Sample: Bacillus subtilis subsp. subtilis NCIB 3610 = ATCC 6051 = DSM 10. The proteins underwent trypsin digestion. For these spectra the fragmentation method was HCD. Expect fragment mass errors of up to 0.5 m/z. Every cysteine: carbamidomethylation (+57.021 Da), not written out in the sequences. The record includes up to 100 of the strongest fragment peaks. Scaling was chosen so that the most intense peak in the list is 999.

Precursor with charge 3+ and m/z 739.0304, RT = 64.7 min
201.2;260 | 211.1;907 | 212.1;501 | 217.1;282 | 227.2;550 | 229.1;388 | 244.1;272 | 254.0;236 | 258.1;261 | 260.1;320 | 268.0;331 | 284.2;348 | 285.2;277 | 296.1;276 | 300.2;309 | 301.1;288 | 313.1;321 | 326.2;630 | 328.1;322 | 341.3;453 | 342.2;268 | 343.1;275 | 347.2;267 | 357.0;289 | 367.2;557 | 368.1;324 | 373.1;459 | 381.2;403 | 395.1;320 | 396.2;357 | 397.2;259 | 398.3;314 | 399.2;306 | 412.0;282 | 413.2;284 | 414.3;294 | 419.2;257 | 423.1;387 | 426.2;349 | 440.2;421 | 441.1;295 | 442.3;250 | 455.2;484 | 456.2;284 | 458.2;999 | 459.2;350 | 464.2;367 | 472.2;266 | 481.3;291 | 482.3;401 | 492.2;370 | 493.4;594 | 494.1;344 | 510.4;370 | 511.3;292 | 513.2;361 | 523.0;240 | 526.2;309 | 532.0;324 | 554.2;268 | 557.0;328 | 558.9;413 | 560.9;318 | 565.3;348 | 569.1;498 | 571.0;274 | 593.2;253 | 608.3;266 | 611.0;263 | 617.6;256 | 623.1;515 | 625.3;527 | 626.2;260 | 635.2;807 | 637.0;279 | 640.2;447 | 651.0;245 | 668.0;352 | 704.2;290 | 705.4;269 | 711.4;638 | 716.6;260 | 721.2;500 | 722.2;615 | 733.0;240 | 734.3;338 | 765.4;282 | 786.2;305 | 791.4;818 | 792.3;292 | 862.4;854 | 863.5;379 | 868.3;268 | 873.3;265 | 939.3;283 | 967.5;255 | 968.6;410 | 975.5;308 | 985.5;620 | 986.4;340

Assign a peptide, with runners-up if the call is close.
GECYTAWAGDELAGVYVLLK (prob. 0.99)

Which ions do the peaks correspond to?
862.4 is y8, 791.4 is y7, 635.2 is y5, 373.1 is y3, 863.5 is y8 iso1, 734.3 is y6, 260.1 is y2, 975.5 is y9, 792.3 is y7 iso1, 939.3 is b8, 868.3 is b7, 472.2 is y4, 611.0 is b5